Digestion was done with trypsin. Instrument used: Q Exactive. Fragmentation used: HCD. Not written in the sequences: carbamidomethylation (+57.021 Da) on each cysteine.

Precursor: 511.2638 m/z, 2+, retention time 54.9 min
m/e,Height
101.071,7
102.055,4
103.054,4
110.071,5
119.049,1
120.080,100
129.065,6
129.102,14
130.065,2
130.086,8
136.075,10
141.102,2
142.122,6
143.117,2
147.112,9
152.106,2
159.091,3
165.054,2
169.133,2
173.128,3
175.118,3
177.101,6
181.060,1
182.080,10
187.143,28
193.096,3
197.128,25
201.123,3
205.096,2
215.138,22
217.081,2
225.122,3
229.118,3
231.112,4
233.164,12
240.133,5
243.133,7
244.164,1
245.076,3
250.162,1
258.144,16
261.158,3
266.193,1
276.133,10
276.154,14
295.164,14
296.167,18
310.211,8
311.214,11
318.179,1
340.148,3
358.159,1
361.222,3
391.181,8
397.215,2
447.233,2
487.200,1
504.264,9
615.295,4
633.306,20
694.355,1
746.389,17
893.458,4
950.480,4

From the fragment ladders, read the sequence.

From precursor m/z 511.2638 and charge 2+, the neutral mass comes to 1020.513 Da.

The y ladder begins at 19.018 (water plus a proton) and is read from the C-terminus:
y1 147.112: +128.094 = K
y2 276.154: +129.042 = E
y3 391.181: +115.027 = D
y4 504.264: +113.083 = L/I
y5 633.306: +129.042 = E
y6 746.389: +113.083 = L/I
y7 893.458: +147.069 = F
y8 950.480: +57.022 = G
From the last y ion to the intact peptide (MH+): 71.04 = A

b series, N-terminal residue first, counted from a proton (1.007):
b(n) 129.065: +128.058 = tentatively Q, or A + G, order unknown
b(n) 276.133: +147.068 = F

The matched peptide reads AGFIEIDEK and has a calculated mass of 1020.513 Da. These steps cannot tell L from I.

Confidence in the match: firm
Fragment ions: {"a2": 101.071, "immonium E": 102.055, "immonium F": 120.080, "b2": 129.065, "y1-18": 129.102, "y1-17": 130.086, "y1": 147.112, "int(GF-28)": 177.101, "int(ID-28)": 201.123, "int(GF)": 205.096, "int(IE-28)": 215.138, "int(DE-28)": 217.081, "int(IE-18)": 225.122, "int(ID)": 229.118, "int(FI-28)": 233.164, "int(IE)": 243.133, "int(DE)": 245.076, "y2-18": 258.144, "int(FI)": 261.158, "b3": 276.133, "y2": 276.154, "int(GFI)": 318.179, "int(EID-18)": 340.148, "int(EID)": 358.159, "y3": 391.181, "y7^2": 447.233, "int(EIDE)": 487.200, "y4": 504.264, "y5-18": 615.295, "y5": 633.306, "y6": 746.389, "y7": 893.458, "y8": 950.480}